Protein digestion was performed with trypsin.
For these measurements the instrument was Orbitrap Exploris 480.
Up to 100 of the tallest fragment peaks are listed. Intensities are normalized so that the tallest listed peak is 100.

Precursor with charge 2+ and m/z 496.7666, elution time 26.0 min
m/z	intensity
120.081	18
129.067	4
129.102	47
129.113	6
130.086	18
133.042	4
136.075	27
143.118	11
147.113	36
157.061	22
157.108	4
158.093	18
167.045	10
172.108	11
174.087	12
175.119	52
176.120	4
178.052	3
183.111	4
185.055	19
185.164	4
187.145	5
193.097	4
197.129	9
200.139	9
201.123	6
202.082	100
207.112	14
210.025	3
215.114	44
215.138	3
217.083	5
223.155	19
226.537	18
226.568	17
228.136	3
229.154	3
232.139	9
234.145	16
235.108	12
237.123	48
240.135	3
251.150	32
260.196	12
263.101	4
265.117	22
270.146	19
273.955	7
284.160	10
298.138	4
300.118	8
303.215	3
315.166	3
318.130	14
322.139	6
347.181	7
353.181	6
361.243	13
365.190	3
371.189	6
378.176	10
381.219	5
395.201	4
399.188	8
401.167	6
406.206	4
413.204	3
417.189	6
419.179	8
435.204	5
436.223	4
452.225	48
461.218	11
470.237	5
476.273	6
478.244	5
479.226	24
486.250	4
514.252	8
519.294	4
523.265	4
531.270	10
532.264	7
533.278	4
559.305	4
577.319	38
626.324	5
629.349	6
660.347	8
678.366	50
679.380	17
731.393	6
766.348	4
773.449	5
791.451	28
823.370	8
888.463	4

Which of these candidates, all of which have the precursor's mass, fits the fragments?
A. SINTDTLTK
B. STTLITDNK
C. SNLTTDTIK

Answer: C
The matched b and y ions number 6 for A, 1 for B and 9 for C.

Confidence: confident
Fragment ions: {"y1-18": 129.102, "y1-17": 130.086, "y1": 147.113, "a2": 174.087, "b2-17": 185.055, "b2": 202.082, "y2": 260.196, "b3-17": 298.138, "internal TTD-18": 300.118, "b3": 315.166, "internal TTD": 318.130, "y3": 361.243, "b4-17": 399.188, "internal TTDT": 419.179, "y4": 476.273, "y5-18": 559.305, "y5": 577.319, "y6": 678.366, "y7": 791.451, "y8-17": 888.463}